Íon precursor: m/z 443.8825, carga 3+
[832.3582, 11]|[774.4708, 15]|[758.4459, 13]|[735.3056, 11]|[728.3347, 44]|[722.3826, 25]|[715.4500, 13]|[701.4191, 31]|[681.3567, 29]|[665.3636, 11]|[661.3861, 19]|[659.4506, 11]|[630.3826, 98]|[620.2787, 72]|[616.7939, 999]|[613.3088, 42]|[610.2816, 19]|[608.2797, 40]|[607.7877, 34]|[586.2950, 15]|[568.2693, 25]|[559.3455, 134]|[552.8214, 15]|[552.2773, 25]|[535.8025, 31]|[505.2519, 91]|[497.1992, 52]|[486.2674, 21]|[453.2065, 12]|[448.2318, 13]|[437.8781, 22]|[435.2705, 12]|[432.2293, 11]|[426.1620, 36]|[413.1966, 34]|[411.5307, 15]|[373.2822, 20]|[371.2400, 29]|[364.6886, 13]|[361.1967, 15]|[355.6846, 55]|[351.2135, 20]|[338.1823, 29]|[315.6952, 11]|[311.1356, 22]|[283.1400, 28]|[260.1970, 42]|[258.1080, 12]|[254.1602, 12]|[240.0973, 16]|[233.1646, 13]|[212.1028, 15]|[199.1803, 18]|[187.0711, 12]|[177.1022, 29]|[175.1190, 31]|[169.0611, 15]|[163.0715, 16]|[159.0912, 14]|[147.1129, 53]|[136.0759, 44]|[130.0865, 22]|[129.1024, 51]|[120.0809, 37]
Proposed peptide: PPRFPDDGSWR, probability 99%
PTMs: none | Formula: C60H84N18O17 | Precursor mass error: -0.4 ppm | Matched intensity: 60% | Bonds covered: 10 of 10 | Stretches of unproven order: none
Marked peaks:
120.0809  F immonium
159.0912  W immonium
175.1190  y1
177.1022  b2-H2O
254.1602  int PR
351.2135  b3
355.6846  b6++
361.1967  y2
411.5307  y10+++
413.1966  b7++
437.8781  parent-H2O+++
448.2318  y3
505.2519  y4
568.2693  y9++
607.7877  y10-H2O++
608.2797  y10-NH3++
613.3088  int PRFPD
616.7939  y10++
620.2787  y5
728.3347  int PRFPDD
735.3056  y6
832.3582  y7

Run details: Experimental condition: run type: standard. Dissociation method: HCD. The sample consists of synthetic peptides.